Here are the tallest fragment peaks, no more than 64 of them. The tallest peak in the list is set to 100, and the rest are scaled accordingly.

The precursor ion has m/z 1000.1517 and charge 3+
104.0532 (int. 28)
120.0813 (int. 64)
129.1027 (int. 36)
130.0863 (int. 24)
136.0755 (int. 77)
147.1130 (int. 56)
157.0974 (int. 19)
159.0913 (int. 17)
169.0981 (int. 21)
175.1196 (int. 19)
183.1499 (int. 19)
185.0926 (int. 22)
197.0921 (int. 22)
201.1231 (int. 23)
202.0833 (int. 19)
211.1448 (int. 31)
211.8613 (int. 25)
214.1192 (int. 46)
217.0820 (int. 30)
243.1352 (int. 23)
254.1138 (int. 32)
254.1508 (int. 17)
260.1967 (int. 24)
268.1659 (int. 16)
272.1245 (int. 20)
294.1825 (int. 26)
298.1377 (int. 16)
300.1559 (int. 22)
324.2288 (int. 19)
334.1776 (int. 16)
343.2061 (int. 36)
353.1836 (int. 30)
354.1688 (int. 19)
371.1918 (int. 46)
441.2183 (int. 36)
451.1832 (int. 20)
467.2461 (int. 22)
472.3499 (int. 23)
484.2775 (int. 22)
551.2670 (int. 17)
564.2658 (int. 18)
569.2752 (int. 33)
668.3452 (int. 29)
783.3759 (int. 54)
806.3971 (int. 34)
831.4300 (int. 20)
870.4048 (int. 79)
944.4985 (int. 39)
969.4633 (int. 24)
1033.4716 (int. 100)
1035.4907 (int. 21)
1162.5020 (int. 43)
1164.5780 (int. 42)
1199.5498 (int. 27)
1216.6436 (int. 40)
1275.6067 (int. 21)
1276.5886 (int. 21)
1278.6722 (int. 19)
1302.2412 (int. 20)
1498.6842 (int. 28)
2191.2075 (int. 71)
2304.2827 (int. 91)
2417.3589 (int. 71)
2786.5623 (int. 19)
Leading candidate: FSSELGPLIGYIVSEMLEYSDVQM[Oxidation]FK
Est. probability: 99%
Not ruled out: none close
Chemical formula: C137H208N28O43S2
Monoisotopic mass: 2997.4391 Da
Precursor error: -2.0 ppm
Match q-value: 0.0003
Protein match: SPbeta prophage-derived pesticidal crystal protein-like YokG (yokG, O32000)
Measured neutral mass: 2997.433 Da
Order not shown by the fragments: F1-E4, G6-L8, G10-Y11, I12-M16
Peaks accounted for:
104.0532 (int. 28) = imm. M
120.0813 (int. 64) = imm. F
129.1027 (int. 36) = y1-H2O
130.0863 (int. 24) = y1-NH3
136.0755 (int. 77) = imm. Y
147.1130 (int. 56) = y1
157.0974 (int. 19) = unknown
159.0913 (int. 17) = unknown
169.0981 (int. 21) = unknown
175.1196 (int. 19) = unknown
183.1499 (int. 19) = unknown
185.0926 (int. 22) = unknown
197.0921 (int. 22) = unknown
201.1231 (int. 23) = unknown
202.0833 (int. 19) = unknown
211.1448 (int. 31) = unknown
211.8613 (int. 25) = unknown
214.1192 (int. 46) = unknown
217.0820 (int. 30) = unknown
243.1352 (int. 23) = unknown
254.1138 (int. 32) = unknown
254.1508 (int. 17) = unknown
260.1967 (int. 24) = unknown
268.1659 (int. 16) = internal LGP
272.1245 (int. 20) = unknown
294.1825 (int. 26) = y2
298.1377 (int. 16) = unknown
300.1559 (int. 22) = internal ELG
324.2288 (int. 19) = internal PLI
334.1776 (int. 16) = internal IGY
343.2061 (int. 36) = unknown
353.1836 (int. 30) = unknown
354.1688 (int. 19) = unknown
371.1918 (int. 46) = unknown
441.2183 (int. 36) = y3
451.1832 (int. 20) = b4
467.2461 (int. 22) = unknown
472.3499 (int. 23) = unknown
484.2775 (int. 22) = unknown
551.2670 (int. 17) = y4-H2O
564.2658 (int. 18) = b5
569.2752 (int. 33) = y4
668.3452 (int. 29) = y5
783.3759 (int. 54) = y6
806.3971 (int. 34) = unknown
831.4300 (int. 20) = b8
870.4048 (int. 79) = y7
944.4985 (int. 39) = b9
969.4633 (int. 24) = y8-CH4SO
1033.4716 (int. 100) = y8
1035.4907 (int. 21) = unknown
1162.5020 (int. 43) = y9
1164.5780 (int. 42) = b11
1199.5498 (int. 27) = unknown
1216.6436 (int. 40) = unknown
1275.6067 (int. 21) = y10
1276.5886 (int. 21) = unknown
1278.6722 (int. 19) = unknown
1302.2412 (int. 20) = unknown
1498.6842 (int. 28) = unknown
2191.2075 (int. 71) = unknown
2304.2827 (int. 91) = unknown
2417.3589 (int. 71) = unknown
2786.5623 (int. 19) = unknown

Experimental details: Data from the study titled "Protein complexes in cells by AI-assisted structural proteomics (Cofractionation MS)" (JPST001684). Species sampled: Bacillus subtilis subsp. subtilis str. 168. Recorded for this sample: strain: 168. The digesting enzyme was trypsin. These spectra were measured on Q Exactive.